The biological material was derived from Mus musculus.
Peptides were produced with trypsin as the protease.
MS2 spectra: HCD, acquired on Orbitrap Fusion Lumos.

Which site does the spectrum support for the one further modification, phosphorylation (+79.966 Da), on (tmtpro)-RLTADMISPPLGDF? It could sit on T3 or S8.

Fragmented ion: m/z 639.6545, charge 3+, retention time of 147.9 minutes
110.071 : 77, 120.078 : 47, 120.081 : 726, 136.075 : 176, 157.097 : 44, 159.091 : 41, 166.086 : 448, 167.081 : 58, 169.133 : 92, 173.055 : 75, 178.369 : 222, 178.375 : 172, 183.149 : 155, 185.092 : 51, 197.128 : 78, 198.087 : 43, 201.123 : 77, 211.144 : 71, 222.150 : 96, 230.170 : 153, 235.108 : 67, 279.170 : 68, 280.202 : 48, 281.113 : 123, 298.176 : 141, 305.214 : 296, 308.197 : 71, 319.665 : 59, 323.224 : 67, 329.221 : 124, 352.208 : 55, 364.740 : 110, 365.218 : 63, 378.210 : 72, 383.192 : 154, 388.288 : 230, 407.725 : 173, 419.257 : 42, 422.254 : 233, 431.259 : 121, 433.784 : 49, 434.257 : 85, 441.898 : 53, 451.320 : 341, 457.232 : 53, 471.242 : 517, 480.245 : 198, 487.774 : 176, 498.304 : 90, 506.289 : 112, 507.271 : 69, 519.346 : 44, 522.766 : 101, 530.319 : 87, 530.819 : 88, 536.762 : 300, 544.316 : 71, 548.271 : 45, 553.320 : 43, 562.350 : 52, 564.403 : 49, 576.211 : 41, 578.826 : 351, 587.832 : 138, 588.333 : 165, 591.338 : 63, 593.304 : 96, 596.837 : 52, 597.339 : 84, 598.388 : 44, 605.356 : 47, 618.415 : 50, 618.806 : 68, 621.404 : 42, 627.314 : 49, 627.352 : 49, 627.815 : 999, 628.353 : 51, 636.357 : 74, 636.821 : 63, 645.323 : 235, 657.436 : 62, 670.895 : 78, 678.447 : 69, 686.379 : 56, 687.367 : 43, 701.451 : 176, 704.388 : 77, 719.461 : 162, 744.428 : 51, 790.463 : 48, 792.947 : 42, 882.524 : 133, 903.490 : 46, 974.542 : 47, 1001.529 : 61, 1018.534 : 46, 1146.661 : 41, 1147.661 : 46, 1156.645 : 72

Site assignment: T3 ((tmtpro)-RLT(ph)ADMISPPLGDF). When tested against b5(2+) at 471.242, b6(2+) at 536.762 and b7(2+) at 593.304, the placement at T3 holds and the placement at S8 does not.

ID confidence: 99%
Peak assignments:
* 120.081 = imm. F
* 166.086 = y1
* 281.113 = y2
* 298.176 = int(ISP)
* 305.214 = whole tag
* 308.197 = int(PPL)
* 329.221 = b3-H3PO4(2+)
* 364.740 = b4-H3PO4(2+)
* 365.218 = int(PPLG)
* 378.210 = b3(2+)
* 383.192 = int(PLGD)
* 422.254 = b5-H3PO4(2+)
* 471.242 = b5(2+)
* 480.245 = int(PPLGD)
* 487.774 = b6-H3PO4(2+)
* 536.762 = b6(2+)
* 544.316 = b7-H3PO4(2+)
* 548.271 = y5
* 587.832 = b8-H3PO4(2+)
* 588.333 = b8-H3PO4(2+) isotope
* 593.304 = b7(2+)
* 627.314 = y6-H2O
* 627.815 = b8-H2O(2+)
* 636.357 = b9-H3PO4(2+)
* 636.821 = b8(2+)
* 645.323 = y6
* 657.436 = b3-H3PO4
* 974.542 = b6-H3PO4